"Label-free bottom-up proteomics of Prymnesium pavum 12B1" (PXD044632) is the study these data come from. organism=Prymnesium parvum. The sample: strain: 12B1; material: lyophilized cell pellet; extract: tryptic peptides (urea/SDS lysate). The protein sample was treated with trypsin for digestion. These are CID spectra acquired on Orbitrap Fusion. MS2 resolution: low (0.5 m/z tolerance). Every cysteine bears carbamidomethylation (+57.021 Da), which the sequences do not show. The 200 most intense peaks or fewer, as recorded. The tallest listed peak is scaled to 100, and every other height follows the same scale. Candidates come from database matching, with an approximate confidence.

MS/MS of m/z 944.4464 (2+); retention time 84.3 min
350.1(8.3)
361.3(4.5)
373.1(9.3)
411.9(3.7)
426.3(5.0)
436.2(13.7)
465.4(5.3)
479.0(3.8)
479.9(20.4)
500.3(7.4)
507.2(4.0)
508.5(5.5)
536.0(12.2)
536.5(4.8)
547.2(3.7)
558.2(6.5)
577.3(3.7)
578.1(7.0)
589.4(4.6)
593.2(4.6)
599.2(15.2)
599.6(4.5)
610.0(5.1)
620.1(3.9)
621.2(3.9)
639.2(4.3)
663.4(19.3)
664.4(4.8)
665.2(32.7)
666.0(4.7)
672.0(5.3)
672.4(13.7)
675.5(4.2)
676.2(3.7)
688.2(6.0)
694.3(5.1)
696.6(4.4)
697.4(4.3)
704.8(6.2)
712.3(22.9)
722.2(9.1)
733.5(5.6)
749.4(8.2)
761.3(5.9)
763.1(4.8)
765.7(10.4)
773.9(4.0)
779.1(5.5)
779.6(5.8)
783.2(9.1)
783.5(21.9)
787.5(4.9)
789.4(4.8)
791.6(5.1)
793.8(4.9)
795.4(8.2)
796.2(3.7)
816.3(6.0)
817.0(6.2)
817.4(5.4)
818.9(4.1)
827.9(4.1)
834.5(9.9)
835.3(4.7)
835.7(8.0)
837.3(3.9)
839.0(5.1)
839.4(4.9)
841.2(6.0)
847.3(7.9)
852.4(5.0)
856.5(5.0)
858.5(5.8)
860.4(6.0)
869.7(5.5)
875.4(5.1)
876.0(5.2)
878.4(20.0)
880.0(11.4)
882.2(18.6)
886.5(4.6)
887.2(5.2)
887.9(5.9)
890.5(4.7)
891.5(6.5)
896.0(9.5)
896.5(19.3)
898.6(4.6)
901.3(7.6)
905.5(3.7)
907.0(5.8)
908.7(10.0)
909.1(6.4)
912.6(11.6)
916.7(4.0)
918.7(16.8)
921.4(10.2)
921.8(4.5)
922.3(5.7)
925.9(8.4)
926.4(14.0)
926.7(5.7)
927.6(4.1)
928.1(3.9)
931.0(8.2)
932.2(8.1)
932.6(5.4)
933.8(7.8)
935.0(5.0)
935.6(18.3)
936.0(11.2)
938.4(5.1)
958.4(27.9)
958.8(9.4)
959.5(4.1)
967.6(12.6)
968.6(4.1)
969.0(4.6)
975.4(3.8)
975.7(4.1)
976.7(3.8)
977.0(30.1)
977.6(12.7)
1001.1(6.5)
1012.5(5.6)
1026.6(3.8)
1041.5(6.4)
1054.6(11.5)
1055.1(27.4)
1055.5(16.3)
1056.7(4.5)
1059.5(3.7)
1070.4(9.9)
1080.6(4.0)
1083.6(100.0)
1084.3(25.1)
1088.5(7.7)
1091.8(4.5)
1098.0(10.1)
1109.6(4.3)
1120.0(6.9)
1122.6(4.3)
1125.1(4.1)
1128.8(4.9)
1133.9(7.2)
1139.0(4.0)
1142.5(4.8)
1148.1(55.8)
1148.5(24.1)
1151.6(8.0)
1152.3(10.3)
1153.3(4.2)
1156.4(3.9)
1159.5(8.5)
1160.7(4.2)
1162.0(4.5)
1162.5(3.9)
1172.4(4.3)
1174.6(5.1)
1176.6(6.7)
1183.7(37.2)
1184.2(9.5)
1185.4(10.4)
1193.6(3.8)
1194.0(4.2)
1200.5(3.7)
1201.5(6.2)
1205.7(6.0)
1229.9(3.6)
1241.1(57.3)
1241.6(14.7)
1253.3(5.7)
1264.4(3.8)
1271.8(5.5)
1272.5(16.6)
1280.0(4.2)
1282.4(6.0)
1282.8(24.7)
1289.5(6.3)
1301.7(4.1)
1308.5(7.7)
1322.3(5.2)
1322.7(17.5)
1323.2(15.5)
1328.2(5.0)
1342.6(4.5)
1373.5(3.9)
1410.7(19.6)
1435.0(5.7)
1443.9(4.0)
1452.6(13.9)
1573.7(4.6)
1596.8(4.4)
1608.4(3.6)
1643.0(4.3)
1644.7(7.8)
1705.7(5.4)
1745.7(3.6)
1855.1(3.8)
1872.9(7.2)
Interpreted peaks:
mz,ion
436.2,y4
599.2,y5 +Y
712.3,y6 +L
783.5,y7 +A
896.5,y8 +L
967.6,y9 +A
1054.6,y10 +S
1282.8,y12 +NN
1410.7,y13 +Q
834.5,b8
921.4,b9 +S
1176.6,b12 +ALA
1289.5,b13 +L
1452.6,b14 +Y
361.3,y3-H2O
1151.6,y11-NH3
816.3,b8-H2O
1088.5,b11-NH3
1159.5,b12-NH3
1272.5,b13-NH3
935.6,precursor-H2O^2
968.6,y9+i
1160.7,b12-NH3+i
Assignment: AGADYQNNSALALYGTMK (prob. 0.99)
Calculated monoisotopic mass: 1886.8833 Da | Precursor mass error: -2.7 ppm | Explained intensity: 16% | Bond coverage: 9 of 17 | Protein: arginine--tRNA ligase (AB1Y20_016477, A0AB34IFZ3) | Position in protein: 97-114 | Precursor neutral mass: 1886.878 Da | Stretches of unproven order: A1-Y5, G15-K18